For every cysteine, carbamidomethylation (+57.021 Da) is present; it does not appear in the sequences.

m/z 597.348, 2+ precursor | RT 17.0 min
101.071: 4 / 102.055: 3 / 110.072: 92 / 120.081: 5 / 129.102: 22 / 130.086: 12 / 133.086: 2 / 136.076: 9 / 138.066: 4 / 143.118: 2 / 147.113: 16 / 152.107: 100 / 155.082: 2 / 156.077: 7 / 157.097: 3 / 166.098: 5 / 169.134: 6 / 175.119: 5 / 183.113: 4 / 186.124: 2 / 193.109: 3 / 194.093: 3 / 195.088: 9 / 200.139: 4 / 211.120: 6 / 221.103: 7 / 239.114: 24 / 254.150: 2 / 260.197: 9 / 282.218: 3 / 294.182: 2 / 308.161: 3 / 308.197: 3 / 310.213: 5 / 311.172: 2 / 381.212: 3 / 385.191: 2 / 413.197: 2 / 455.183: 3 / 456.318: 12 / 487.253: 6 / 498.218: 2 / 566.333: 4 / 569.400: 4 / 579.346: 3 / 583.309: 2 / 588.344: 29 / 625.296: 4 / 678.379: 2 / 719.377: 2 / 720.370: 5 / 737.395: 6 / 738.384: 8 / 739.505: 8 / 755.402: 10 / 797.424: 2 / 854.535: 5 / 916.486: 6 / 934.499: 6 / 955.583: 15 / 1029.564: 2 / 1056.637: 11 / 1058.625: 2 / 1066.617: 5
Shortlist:
- HTTDGLLK(+68.03)LK (very high, 99%)
Formula: C54H92N14O16; Calculated mass: 1192.6816 Da; Matched intensity: 55%; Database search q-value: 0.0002; From protein: Maltose operon periplasmic protein (malM, P03841); Measured neutral mass: 1192.681 Da
Interpreted peaks:
m/z 110.072: imm. H
m/z 129.102: y1-H2O
m/z 130.086: y1-NH3
m/z 147.113: y1
m/z 211.120: a2
m/z 221.103: b2-H2O
m/z 239.114: b2
m/z 260.197: y2
m/z 282.218: internal LK(+68.03)-CO
m/z 310.213: internal LK(+68.03)
m/z 456.318: y3
m/z 569.400: y4
m/z 588.344: parent-H2O²⁺
m/z 625.296: b6
m/z 720.370: b7-H2O
m/z 738.384: b7
m/z 739.505: y6
m/z 854.535: y7
m/z 916.486: b8-H2O
m/z 934.499: b8
m/z 955.583: y8
m/z 1029.564: b9-H2O
m/z 1056.637: y9

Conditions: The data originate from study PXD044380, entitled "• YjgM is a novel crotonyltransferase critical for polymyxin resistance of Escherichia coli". Species sampled: Escherichia coli. The sample: material: whole-cell protein; genotype: wild type; extract: crotonyl-lysine peptide enrichment. Proteolytic enzyme: trypsin. Fragmentation was carried out by HCD, with Q Exactive as the instrument.